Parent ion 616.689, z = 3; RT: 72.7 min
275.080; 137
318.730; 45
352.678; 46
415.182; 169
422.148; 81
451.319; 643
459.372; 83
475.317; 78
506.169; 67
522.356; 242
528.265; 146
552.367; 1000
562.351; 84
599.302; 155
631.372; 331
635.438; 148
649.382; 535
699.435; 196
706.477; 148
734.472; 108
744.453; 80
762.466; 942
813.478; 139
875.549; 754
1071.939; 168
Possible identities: {"[TMTpro]-GLSSLLC[Carbamidomethyl]NFTK[TMTpro]": "99%"}
Elemental formula: C70[13C]14H140N16[15N]4O23S
Monoisotopic mass: 1847.0472 Da
Bond coverage: 9 of 10
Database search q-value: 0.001
Protein match: DNA-dependent protein kinase catalytic subunit (PRKDC, P78527)
Position in protein: 226-236
Peaks accounted for: 552.37 = y2+; 762.47 = b5+; 875.55 = b6+; 451.32 = y1+; 649.38 = b4+; 631.37 = b4-H2O+; 699.44 = y3+; 813.48 = y4+; 275.08 = int C[Carbamidomethyl]N; 734.47 = a5+; 562.35 = b3+; 422.15 = int C[Carbamidomethyl]NF; 744.45 = b5-H2O+; 475.32 = b2+

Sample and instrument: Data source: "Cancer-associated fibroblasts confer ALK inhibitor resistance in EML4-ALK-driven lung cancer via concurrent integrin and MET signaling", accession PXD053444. Organism of origin: Homo sapiens. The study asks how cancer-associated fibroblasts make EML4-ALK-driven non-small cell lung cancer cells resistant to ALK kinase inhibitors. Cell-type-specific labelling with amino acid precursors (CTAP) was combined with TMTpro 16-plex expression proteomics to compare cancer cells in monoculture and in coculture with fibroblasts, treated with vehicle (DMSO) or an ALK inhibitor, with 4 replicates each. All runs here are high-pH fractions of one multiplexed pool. Recorded for this sample: run type: fraction series; extract: whole proteome (no phospho-enrichment); tmt channels: vehicle (DMSO) or ALK inhibitor (AL1), monoculture or coculture with fibroblasts, 4 replicates each; fraction: 09. Cleaved with trypsin. Instrument of acquisition: Q Exactive.